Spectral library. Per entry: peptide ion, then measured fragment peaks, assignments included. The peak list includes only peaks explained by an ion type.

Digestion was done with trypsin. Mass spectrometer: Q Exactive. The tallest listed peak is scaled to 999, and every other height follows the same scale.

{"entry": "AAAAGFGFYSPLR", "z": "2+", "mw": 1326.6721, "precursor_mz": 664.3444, "msms": {"1185.613": [51, "y11"], "1114.564": [338, "y10"], "1043.531": [851, "y9"], "986.507": [362, "y8"], "839.443": [999, "y7"], "782.417": [176, "y6"], "635.351": [351, "y5"], "472.287": [233, "y4"], "455.261": [70, "y4-NH3"], "385.256": [132, "y3"], "368.229": [330, "y3-NH3"], "347.171": [34, "internal AAGF"], "276.134": [55, "internal AGF"], "271.176": [28, "y2-NH3"], "271.140": [143, "internal AAAG"], "262.119": [45, "internal GFG"], "214.119": [537, "b3"], "211.144": [126, "internal PL"], "205.097": [86, "internal GF"], "200.103": [170, "internal AAG"], "185.092": [67, "internal SP"], "183.150": [117, "internal PL-CO"], "177.103": [140, "internal GF-CO"], "175.119": [304, "y1"], "143.082": [925, "b2"], "136.076": [348, "immonium Y"], "129.066": [102, "internal AG"], "120.081": [723, "immonium F"], "115.087": [415, "a2"], "112.087": [49, "immonium R-NH3"], "101.072": [34, "internal AG-CO"]}}
Est. probability: 99%